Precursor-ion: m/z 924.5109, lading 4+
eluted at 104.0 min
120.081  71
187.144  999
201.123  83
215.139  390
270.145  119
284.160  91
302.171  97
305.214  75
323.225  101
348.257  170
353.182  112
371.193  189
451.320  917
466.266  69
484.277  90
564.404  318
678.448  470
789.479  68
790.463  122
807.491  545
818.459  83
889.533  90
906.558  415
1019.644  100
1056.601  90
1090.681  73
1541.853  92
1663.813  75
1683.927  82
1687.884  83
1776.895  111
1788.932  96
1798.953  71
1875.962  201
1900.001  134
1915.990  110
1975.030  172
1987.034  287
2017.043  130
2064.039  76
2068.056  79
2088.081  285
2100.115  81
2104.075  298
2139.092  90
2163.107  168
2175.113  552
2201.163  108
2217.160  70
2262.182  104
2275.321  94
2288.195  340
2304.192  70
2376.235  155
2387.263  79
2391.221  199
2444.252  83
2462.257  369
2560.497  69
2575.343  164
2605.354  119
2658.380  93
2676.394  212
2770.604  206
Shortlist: {"(tmtpro)-TLSSLSTSTDAASVVHSTDLVVEAIVENLK(tmtpro)": 0.60, "other": 0.40}
Fragment annotation: 284.16 = int LST-H2O, 302.17 = int LST, 305.21 = tag ion, 451.32 = y1, 564.40 = y2, 678.45 = y3, 789.48 = y4-H2O, 790.46 = y4-NH3, 807.49 = y4, 889.53 = y5-NH3, 906.56 = y5, 1019.64 = y6, 1090.68 = y7, 2605.35 = b23, 2658.38 = b24-H2O, 2676.39 = b24

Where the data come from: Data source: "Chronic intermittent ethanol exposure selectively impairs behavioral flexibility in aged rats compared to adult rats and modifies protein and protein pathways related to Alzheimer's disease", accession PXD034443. Organism: Rattus norvegicus. Conditions of this sample: material: hippocampus; time: young adult (8 weeks old at start); tmt mix: ethanol gavage and water gavage rats; fraction: 6. Digest: trypsin. Recorded on Q Exactive HF.